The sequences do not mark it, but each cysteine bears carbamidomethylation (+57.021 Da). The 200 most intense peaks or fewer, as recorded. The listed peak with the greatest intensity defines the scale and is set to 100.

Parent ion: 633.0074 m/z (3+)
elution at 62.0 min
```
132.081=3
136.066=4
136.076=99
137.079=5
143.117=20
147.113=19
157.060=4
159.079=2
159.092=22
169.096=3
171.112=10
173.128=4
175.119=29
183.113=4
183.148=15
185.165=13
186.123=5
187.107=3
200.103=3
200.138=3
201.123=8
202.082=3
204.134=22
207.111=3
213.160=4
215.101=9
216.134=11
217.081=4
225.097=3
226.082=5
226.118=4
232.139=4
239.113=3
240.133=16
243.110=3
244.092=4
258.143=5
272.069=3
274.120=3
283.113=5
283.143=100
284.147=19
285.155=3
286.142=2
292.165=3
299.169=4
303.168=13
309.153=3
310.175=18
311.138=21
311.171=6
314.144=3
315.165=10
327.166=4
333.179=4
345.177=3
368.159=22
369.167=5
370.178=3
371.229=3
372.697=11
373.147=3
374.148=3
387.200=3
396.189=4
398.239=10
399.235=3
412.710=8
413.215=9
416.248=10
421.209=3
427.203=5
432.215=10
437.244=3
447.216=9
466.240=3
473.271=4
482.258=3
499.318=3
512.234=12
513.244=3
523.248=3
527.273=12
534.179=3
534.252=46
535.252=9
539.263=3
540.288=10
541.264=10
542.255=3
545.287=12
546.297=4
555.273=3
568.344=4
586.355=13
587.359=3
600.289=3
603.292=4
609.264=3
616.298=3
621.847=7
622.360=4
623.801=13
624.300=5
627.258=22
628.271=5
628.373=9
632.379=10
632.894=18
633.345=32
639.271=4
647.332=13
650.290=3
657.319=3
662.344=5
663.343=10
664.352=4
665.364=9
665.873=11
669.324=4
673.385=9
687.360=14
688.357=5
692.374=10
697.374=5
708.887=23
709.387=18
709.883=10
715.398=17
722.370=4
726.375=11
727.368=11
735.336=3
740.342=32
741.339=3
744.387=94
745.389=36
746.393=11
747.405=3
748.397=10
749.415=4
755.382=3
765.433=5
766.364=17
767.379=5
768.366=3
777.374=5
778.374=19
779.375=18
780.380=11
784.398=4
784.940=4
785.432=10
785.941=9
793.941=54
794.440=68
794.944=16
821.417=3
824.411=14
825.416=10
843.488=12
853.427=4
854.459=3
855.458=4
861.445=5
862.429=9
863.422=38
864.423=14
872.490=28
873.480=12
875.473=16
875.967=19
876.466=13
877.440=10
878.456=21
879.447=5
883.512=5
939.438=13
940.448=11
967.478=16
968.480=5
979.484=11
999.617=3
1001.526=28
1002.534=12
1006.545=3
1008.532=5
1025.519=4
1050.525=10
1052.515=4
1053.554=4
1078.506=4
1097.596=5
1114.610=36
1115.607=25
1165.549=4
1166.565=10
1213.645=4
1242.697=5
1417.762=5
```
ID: FYGISSKLEKPISNEGK
Probability correct: 99%
Modified residues: none
Chemical formula: C86H137N21O27
Theoretical neutral mass: 1895.9993 Da
Mass error: +0.6 ppm
Intensity explained: 53%
Cleavages seen: 16 of 16
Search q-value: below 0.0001
What each peak is: 147.113 = y1, 204.134 = y2, 333.179 = y3, 447.216 = y4, 534.252 = y5, 647.332 = y6, 744.387 = y7, 372.697 = y7++, 872.490 = y8, 1001.526 = y9, 1114.610 = y10, 1242.697 = y11, 621.847 = y11++, 665.364 = y12++, 708.887 = y13++, 765.433 = y14++, 793.941 = y15++, 875.473 = y16++, 311.138 = b2, 368.159 = b3, 1025.519 = b9, 186.123 = y2-H2O, 187.107 = y2-NH3, 315.165 = y3-H2O, 726.375 = y7-H2O, 727.368 = y7-NH3, 854.459 = y8-H2O, 855.458 = y8-NH3, 1097.596 = y10-NH3, 784.940 = y15-H2O++, 785.432 = y15-NH3++, 879.447 = b8-NH3, 673.385 = b12-H2O++, 283.143 = a2, 173.128 = internal IS-CO, 183.113 = internal IS-H2O, 201.123 = internal IS, 202.082 = internal SN, 216.134 = internal SK, 226.082 = internal NE-H2O, 240.133 = internal EK-H2O, 244.092 = internal NE, 258.143 = internal EK, 285.155 = internal SSK-H2O, 303.168 = internal SSK, 345.177 = internal GISS, 371.229 = internal KLE, 416.248 = internal ISSK, 421.209 = internal YGIS, 541.264 = internal PISNE, 136.076 = imm Y, 137.079 = imm Y isotope, 284.147 = a2 isotope, 535.252 = y5 isotope, 709.387 = y13++ isotope, 709.883 = y13++ 2nd isotope, 745.389 = y7 isotope, 746.393 = y7 2nd isotope, 785.941 = y15-NH3++ isotope, 794.440 = y15++ isotope, 794.944 = y15++ 2nd isotope, 875.967 = y16++ isotope, 876.466 = y16++ 2nd isotope, 1002.534 = y9 isotope, 1115.607 = y10 isotope
Likely also present: VAQNILDSDYK (2+), giving 171.112 = b2, 299.169 = b3, 310.175 = y2, 413.215 = b4, 512.234 = y4, 627.258 = y5, 740.342 = y6, 853.427 = y7, 967.478 = y8, 1166.565 = y10

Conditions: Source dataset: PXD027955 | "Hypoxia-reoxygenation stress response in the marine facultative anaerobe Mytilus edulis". Derived from Mytilus edulis. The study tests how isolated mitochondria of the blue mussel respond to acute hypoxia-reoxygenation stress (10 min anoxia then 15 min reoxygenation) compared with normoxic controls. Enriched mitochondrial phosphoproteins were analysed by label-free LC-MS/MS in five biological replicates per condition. Sample details: material: digestive gland mitochondria; extract: phosphoprotein enrichment; treatment: hypoxia-reoxygenation (10 min anoxia, 15 min reoxygenation). Protease for the digest: trypsin. Instrument for these spectra: Q Exactive.